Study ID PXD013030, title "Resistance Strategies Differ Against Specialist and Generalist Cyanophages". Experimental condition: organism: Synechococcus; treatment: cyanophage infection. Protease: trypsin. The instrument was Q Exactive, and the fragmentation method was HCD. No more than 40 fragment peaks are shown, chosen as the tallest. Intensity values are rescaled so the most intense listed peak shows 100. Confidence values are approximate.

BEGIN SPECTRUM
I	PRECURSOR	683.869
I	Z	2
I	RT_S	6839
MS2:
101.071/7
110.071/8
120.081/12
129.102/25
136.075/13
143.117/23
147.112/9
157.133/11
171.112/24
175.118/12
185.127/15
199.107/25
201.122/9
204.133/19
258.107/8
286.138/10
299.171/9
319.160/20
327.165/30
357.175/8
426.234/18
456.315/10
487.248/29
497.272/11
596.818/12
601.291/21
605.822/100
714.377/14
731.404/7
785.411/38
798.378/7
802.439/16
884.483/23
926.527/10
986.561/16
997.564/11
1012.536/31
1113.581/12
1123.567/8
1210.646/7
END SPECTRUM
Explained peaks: a2 = 129.102 | internal-AV-CO = 143.117 | y1 = 147.112 | internal-AI-CO = 157.133 | internal-AV = 171.112 | internal-AI = 185.127 | internal-PT = 199.107 | y2 = 204.133 | internal-AIN = 299.171 | y3 = 319.160 | internal-PTGA = 327.165 | internal-PTGAV = 426.234 | y5 = 487.248 | internal-PTGAVA = 497.272 | y13-H2O^2+ = 596.818 | y6 = 601.291 | y13^2+ = 605.822 | y7 = 714.377 | y8 = 785.411 | y9 = 884.483 | y11 = 1012.536 | y12 = 1113.581 | y13 = 1210.646
Suggested sequence: GVPTGAVAINPAN[+0.9840]GK
Posterior probability: 99%
Lower-ranked matches: -
Molecular formula: C59H99N17O20 | Calculated mass: 1365.7252 Da | Observed mass: 1365.723 Da | Residues whose order the peaks leave open: G1-V2, G5-A6, P11-A12